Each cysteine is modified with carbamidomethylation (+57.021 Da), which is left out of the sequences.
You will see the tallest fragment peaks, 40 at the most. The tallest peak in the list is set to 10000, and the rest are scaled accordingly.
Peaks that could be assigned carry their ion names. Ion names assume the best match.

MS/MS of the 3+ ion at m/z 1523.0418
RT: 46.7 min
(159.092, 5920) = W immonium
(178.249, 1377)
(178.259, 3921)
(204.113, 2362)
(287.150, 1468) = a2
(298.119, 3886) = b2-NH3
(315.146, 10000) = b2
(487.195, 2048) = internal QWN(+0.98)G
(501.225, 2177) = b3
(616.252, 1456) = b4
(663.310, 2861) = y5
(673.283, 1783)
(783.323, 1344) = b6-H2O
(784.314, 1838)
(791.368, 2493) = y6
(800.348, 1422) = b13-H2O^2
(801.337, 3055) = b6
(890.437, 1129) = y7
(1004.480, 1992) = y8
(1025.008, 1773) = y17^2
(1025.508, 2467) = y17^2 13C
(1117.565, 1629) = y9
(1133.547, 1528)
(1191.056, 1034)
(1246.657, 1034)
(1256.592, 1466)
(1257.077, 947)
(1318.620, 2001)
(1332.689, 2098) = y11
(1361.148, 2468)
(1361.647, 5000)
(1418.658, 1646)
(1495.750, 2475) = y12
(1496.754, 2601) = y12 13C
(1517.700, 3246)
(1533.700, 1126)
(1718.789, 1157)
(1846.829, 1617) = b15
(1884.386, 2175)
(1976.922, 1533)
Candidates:
  WQWN(+0.98)GQPAENYKNTQPIMNTNGSYFVYSKLNVQKSNWE as its M+2 isotope (prob. 85%)
Modifications: deamidation on N4 | Chemical formula: C206H294N54O63S | Observed mass: 4566.104 Da (M+2 peak) | Order not shown by the fragments: W1-Q2, G5-Q6, P7-Q15, P16-N21, G22-V26, S28-K29, K34-E38

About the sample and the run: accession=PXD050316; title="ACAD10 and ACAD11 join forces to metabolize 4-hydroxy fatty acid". Taxonomy: Homo sapiens. Sample conditions: material: cell lysate affinity pull-down; extract: anti-HA pull-down. Digestion protease: Glu-C. For these measurements the instrument was Orbitrap Fusion Lumos and fragmentation was done by HCD.